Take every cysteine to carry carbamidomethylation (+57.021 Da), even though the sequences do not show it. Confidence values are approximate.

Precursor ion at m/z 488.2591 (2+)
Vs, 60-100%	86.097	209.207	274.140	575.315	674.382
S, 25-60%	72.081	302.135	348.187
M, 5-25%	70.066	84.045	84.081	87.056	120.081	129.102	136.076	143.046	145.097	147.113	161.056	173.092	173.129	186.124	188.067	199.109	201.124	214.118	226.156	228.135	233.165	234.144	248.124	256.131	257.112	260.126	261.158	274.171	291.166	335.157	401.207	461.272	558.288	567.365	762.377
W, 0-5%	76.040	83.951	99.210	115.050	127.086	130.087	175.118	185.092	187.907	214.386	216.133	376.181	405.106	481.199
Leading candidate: N(deam)SVVNAKDK
Certainty: near certain, 99%
Theoretical neutral mass: 974.5033 Da
Share of listed intensity explained: 42%
Measured neutral mass: 974.504 Da
Residues whose order the peaks leave open: N1-V3, A6-D8
Annotation: y1 at 147.113, y4 at 461.272, y5 at 575.315, y6 at 674.382, b3 at 302.135, b4 at 401.207, y1-H2O at 129.102, y1-NH3 at 130.087, y5-NH3 at 558.288, a3 at 274.140, imm V at 72.081, imm K-NH3 at 84.081, imm N at 87.056

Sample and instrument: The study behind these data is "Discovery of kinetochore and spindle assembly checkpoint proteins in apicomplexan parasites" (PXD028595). The biological material was derived from Plasmodium berghei anka. The study seeks kinetochore and spindle assembly checkpoint proteins in apicomplexan parasites, which lack most canonical kinetochore components. Tagged candidate proteins in Plasmodium berghei were immunoprecipitated and their interacting partners identified by LC-MS/MS, leading to nine new apicomplexan kinetochore proteins. Experimental condition: strain: ANKA; extract: immunoprecipitation (on-bead digest). Run on Q Exactive HF.